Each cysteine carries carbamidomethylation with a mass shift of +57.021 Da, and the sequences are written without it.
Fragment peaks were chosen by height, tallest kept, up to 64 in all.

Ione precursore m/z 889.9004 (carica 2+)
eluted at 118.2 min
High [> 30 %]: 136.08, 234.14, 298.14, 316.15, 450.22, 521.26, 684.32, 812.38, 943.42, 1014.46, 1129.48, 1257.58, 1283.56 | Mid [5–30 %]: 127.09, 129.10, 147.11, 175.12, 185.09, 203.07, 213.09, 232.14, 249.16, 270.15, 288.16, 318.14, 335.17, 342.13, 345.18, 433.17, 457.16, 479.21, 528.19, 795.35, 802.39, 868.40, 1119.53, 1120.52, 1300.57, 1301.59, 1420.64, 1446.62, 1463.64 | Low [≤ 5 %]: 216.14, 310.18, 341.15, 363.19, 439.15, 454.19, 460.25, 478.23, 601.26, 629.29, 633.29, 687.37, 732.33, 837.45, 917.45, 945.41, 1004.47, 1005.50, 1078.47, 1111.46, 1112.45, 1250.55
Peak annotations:
147.11,y1 +K
234.14,y2 +S
363.19,y3 +E
450.22,y4 +S
521.26,y5 +A
684.32,y6 +Y
812.38,y7 +Q
943.42,y8 +M
1014.46,y9 +A
1129.48,y10 +D
1300.57,y11 +K(carb)
1463.64,y12 +Y
732.33,y12++
203.07,b2 +DS
316.15,b3 +L
479.21,b4 +Y
129.10,y1-H2O
216.14,y2-H2O
345.18,y3-H2O
795.35,y7-NH3
1111.46,y10-H2O
1112.45,y10-NH3
1283.56,y11-NH3
1446.62,y12-NH3
298.14,b3-H2O
633.29,b5-NH3
288.16,a3
335.17,int YK(carb)
136.08,imm(Y)
Leading candidate: DSLYK(carb)DAMQYASESK
Est. probability: 0.99
Next best: none
PTMs: carbamylation on K5; Calculated mass: 1777.7829 Da; Precursor error: +1.9 ppm; Intensity explained: 72%; Protein's organism: Homo sapiens; Observed mass: 1777.786 Da

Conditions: The analysed material came from Homo sapiens. The sample: strain: LoVo. Proteolysis was carried out with trypsin. MS2 fragmentation method: HCD.